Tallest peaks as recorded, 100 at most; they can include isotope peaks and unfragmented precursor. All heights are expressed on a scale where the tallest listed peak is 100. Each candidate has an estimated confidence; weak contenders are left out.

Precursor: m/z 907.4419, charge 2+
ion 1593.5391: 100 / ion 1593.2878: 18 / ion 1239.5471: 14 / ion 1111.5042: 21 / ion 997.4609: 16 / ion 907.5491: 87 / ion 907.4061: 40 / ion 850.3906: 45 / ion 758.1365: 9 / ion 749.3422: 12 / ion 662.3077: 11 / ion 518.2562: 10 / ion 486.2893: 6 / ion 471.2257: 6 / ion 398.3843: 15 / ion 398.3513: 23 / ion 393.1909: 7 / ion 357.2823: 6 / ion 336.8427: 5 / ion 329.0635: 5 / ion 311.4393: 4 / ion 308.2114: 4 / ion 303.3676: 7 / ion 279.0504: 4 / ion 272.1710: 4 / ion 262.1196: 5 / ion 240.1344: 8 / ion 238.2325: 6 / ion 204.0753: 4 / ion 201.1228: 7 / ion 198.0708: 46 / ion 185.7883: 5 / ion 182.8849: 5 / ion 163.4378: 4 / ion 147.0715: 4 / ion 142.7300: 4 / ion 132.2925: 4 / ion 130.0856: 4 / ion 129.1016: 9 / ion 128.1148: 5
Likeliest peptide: VTGFGLQNFTSGSGENAK - 0.90
PTMs: none
Monoisotopic mass: 1812.8642 Da
Precursor mass error: +2.8 ppm
Explained intensity: 27%
Cleavages seen: 8 of 17
Taxon: Schistosoma mansoni
Neutral mass: 1812.869 Da
Peak assignments:
850.39	y9
1111.50	y11
997.46	y10
1239.55	y12
749.34	y8
662.31	y7
518.26	y5
129.10	y1-H2O
240.13	b3-H2O
201.12	b2
262.12	int. GFG
130.09	y1-NH3

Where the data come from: The biological source of the sample is Schistosoma mansoni. Recorded for this sample: material: esophageal fragment of adult worm; time: adult, 45 days after mouse infection. The proteins underwent trypsin digestion. Instrument used: Q Exactive HF.